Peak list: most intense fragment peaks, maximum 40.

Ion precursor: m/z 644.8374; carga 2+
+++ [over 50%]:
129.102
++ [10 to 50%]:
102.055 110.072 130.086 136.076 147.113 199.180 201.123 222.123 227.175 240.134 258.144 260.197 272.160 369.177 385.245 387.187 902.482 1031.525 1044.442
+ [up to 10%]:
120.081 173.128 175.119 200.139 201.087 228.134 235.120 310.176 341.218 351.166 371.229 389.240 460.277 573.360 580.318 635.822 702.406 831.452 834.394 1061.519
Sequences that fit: {"EKEAEELAELK": "very strong"}
PTMs: none; Formula: C55H93N13O22; Mass error: +3.4 ppm; Bond coverage: 10 of 10; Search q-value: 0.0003; Source protein: BcDNA.LD23634 (BcDNA.LD23634, Q9V3Y5); Position in protein: 536-546; Protein's organism: Drosophila melanogaster; Observed mass: 1287.660 Da; Residues the ladder does not order: none
Explained peaks:
m/z 147.113: y1
m/z 260.197: y2
m/z 389.240: y3
m/z 460.277: y4
m/z 573.360: y5
m/z 702.406: y6
m/z 831.452: y7
m/z 902.482: y8
m/z 1031.525: y9
m/z 580.318: y10^2+
m/z 258.144: b2
m/z 387.187: b3
m/z 129.102: y1-H2O
m/z 130.086: y1-NH3
m/z 371.229: y3-H2O
m/z 240.134: b2-H2O
m/z 369.177: b3-H2O
m/z 102.055: a1
m/z 201.087: internal-EA

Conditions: Derived from Drosophila melanogaster. The protein sample was treated with trypsin for digestion. Run on Q Exactive, fragmented with HCD.